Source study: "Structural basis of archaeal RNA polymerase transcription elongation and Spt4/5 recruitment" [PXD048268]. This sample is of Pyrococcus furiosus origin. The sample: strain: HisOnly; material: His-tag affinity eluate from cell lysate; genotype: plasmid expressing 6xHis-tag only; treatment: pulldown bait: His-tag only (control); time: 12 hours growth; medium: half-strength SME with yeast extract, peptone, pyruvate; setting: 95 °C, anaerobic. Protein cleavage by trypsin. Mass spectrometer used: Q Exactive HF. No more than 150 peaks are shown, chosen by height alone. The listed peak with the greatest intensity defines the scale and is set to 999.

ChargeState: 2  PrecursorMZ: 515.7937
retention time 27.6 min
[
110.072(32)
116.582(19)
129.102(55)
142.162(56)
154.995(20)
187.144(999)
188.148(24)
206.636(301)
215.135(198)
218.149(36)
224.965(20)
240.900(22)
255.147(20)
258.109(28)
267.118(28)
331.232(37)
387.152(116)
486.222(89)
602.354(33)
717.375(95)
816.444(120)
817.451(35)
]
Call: TIVDAAEIAK
Certainty: 99%
Close rivals: none
Molecular formula: C45H79N11O16 | Monoisotopic mass: 1029.5706 Da | Precursor error: +2.2 ppm | Bond coverage: 5 of 9 | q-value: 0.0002 | Order taken from the database: T1-I2, A5-E7, A9-K10
Fragment assignments: 129.102 y1-H2O | 187.144 a2 | 188.148 a2 M+1 | 215.135 b2 | 218.149 y2 | 258.109 DAA internal | 331.232 y3 | 387.152 DAAE internal | 602.354 y6 | 717.375 y7 | 816.444 y8 | 817.451 y8 M+1